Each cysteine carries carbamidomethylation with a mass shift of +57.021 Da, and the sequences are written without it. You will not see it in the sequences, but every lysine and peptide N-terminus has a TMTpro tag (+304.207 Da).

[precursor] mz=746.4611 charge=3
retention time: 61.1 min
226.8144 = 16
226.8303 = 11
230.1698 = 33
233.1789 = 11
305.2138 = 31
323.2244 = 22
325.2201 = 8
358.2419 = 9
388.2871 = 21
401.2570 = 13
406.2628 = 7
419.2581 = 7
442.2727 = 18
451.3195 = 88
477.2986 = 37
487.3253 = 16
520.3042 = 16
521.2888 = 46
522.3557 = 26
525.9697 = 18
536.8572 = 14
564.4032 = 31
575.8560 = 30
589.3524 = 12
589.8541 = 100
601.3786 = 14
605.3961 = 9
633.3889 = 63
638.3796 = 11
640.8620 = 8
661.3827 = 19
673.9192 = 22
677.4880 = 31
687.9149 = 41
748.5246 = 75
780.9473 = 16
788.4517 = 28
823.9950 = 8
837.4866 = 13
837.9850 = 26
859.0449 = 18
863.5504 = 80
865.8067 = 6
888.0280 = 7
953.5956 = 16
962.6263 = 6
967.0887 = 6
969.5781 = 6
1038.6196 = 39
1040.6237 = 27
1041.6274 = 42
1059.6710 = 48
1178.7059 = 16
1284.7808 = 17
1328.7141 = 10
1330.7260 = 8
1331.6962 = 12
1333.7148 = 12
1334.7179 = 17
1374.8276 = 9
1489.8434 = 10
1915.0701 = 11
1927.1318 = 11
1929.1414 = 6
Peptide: TDKPQPVN[Deamidated]ALLK
Confidence in the match: very strong, 99%
PTMs: deamidation on N8
Calculated mass: 2236.3613 Da
Precursor error: +0.1 ppm
Explained intensity: 53%
Cleavages seen: 10 of 11
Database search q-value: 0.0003
Order not shown by the fragments: P4-Q5
Matched peaks: cleaved tag 305.2138 | b1 406.2628 | y1 451.3195 | b3++ 477.2986 | b2 521.2888 | y2 564.4032 | b5++ 589.8541 | b6++ 638.3796 | y3 677.4880 | b7++ 687.9149 | y4 748.5246 | b9++ 780.9473 | b10++ 837.4866 | b10++ isotope 837.9850 | y10++ 859.0449 | y5 863.5504 | b3 953.5956 | y6 962.6263 | y7 1059.6710 | b5 1178.7059 | y9 1284.7808 | b7 1374.8276 | b8 1489.8434

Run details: Proteolysis: trypsin. Which instrument? Orbitrap Fusion Lumos.